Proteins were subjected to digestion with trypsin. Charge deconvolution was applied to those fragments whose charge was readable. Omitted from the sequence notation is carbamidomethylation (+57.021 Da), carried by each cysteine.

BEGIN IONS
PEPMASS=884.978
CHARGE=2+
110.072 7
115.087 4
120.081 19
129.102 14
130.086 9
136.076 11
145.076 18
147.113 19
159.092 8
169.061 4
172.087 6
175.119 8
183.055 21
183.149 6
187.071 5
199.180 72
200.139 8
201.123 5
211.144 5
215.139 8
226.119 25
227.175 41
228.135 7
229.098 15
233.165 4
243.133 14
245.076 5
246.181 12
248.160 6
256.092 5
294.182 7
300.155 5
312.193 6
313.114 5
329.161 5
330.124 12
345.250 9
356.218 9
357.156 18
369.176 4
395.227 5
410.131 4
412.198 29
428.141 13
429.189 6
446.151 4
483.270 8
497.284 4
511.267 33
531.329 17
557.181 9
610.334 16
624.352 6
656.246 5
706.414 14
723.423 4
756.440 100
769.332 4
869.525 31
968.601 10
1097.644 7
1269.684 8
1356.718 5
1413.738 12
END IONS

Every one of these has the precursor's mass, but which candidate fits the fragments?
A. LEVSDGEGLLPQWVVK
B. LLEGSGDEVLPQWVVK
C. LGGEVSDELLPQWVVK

LLEGSGDEVLPQWVVK (B). Compare the matched b and y ions: 7 for A, 13 for B and 7 for C.

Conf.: secure
Peak annotations: 147.113 y1 | 246.181 y2 | 345.250 y3 | 531.329 y4 | 756.440 y6 | 869.525 y7 | 968.601 y8 | 1097.644 y9 | 1269.684 y11 | 1356.718 y12 | 1413.738 y13 | 227.175 b2 | 356.218 b3 | 129.102 y1-18 | 130.086 y1-17 | 395.227 b4-18 | 199.180 a2 | 169.061 int(EG-18) | 183.149 int(LP-28) | 187.071 int(EG) | 211.144 int(LP) | 215.139 int(LE-28) | 226.119 int(PQ) | 243.133 int(LE) | 245.076 int(DE) | 300.155 int(LEG) | 412.198 int(PQW) | 511.267 int(PQWV) | 610.334 int(PQWVV) | 159.092 imm. W